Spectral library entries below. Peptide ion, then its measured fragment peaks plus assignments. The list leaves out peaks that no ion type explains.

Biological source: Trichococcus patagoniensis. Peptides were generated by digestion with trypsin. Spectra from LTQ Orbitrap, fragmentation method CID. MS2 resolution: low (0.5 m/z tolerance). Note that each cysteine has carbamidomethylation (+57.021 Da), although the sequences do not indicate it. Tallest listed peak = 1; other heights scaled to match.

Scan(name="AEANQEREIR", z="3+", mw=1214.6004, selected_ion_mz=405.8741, ms2=[(173.00,0.06,"a2"),(200.87,0.15,"b2"),(288.15,0.03,"y2"),(472.86,0.08,"y7 2+"),(508.26,1.00,"y8 2+"),(572.83,0.10,"y9 2+")])
Estimated probability: 99%